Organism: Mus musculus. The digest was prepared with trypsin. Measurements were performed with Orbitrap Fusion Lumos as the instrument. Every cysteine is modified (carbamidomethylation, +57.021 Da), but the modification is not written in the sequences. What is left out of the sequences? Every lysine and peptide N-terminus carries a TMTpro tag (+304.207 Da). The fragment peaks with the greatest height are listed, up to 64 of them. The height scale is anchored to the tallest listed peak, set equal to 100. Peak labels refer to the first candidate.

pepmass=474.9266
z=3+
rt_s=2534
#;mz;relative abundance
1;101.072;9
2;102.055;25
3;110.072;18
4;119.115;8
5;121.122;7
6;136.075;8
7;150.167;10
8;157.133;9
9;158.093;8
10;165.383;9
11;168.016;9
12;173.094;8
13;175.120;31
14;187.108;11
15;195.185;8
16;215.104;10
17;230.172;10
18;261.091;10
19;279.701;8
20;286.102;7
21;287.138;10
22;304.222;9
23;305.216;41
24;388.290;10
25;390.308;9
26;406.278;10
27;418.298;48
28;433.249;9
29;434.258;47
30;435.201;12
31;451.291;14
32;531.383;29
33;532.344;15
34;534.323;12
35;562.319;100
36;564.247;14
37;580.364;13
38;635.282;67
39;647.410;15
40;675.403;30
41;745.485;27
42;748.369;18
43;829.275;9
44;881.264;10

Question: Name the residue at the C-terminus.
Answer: Arginine, written R.

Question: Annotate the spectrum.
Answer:
m/z 175.120: y(1) +R
m/z 435.201: y(3) +ME
m/z 564.247: y(4) +E
m/z 635.282: y(5) +A
m/z 748.369: y(6) +L
m/z 434.258: b(1) +E
m/z 562.319: b(2) +Q
m/z 675.403: b(3) +L
m/z 158.093: y(1)-17
m/z 287.138: y(2)-17
m/z 534.323: a(2)
m/z 647.410: a(3)
m/z 261.091: int. EM
m/z 101.072: Imm-Q
m/z 102.055: Imm-E
m/z 305.216: intact tag

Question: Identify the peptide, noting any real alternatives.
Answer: EQLLAEMER
Match confidence: 0.99
Other contenders: nothing close

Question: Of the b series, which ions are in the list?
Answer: b1, b2 and b3.

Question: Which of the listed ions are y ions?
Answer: y1, y3, y4, y5 and y6.

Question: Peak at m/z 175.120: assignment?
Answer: The ion observed at m/z 175.120 is y(1). It represents the last residue (R), charge 1+.

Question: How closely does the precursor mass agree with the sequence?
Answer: A theoretical m/z of 474.9242 puts the error at +5.0 ppm.